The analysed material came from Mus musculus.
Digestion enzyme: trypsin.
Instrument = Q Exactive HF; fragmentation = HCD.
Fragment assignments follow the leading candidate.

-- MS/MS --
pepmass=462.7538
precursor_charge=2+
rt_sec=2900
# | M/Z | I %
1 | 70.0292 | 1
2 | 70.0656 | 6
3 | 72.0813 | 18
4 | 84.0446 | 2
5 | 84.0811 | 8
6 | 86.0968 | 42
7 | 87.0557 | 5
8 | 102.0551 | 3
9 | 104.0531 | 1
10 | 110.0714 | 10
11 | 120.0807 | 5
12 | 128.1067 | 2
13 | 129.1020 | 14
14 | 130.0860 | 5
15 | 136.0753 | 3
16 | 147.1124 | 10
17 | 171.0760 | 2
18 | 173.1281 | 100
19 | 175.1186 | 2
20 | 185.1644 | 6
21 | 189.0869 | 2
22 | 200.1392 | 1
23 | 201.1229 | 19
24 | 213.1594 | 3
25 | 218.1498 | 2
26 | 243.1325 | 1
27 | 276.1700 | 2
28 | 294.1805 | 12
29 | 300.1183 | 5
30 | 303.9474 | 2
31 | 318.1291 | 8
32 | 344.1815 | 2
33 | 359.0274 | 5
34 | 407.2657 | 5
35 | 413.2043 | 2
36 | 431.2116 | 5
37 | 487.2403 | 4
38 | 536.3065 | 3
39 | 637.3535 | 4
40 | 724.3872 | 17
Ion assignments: {"y1 +K": 147.1124, "y2 +F": 294.1805, "y3 +L": 407.2657, "y4 +E": 536.3065, "y5 +T": 637.3535, "y6 +S": 724.3872, "b2 +SL": 201.1229, "y1-H2O": 129.1020, "y1-NH3": 130.0860, "y2-H2O": 276.1700, "a2": 173.1281, "internal ST-H2O": 171.0760, "internal ST": 189.0869, "internal EL": 243.1325, "internal STE-H2O": 300.1183, "internal STE": 318.1291, "internal TEL": 344.1815, "internal LSTE": 431.2116, "immonium E-H2O": 84.0446, "immonium K-NH3": 84.0811, "immonium L/I": 86.0968, "immonium E": 102.0551, "immonium F": 120.0807}
Peptide call: SLSTELFK [0.50]; SLSTEIFK [0.50]
Leucine and isoleucine cannot be told apart here.
Measured neutral mass: 923.493 Da